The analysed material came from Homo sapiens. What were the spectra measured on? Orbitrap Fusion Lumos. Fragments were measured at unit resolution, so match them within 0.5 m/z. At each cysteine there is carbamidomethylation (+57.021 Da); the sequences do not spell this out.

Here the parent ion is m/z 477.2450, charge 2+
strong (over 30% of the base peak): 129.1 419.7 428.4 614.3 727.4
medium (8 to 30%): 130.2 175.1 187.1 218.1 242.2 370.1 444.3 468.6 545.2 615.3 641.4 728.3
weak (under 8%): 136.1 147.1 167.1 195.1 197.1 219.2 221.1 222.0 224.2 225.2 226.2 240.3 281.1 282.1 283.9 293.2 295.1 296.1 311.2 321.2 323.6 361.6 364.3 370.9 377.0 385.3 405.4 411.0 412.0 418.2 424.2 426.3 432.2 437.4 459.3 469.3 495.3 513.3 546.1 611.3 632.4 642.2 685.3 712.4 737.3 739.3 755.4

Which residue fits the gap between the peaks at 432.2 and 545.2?
The gap equals 113.0 and corresponds to leucine or isoleucine (L/I), which has a residue mass of 113.1.

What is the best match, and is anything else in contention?
KLS(+79.97)LQER, 0.85; else GALQAAS(+79.97)KK, 0.10

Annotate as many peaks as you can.
y1 at 175.1, b2-18 at 224.2, b2-17 at 225.2, b2 at 242.2, b3-98 at 311.2, b4-98 at 424.2, precursor-98(2+) at 428.4, y3 at 432.2, precursor-18(2+) at 468.6, y4 at 545.2, y4 13C at 546.1, y5-98 at 614.3, y5-98 13C at 615.3, b5-18 at 632.4, y5 at 712.4, y6-98 at 727.4, y6-98 13C at 728.3

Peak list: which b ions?
b2.

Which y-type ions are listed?
y1, y3, y4 and y5.

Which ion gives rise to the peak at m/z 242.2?
For m/z 242.2, the assignment is b2: the first 2 residues (KL), charge 1+.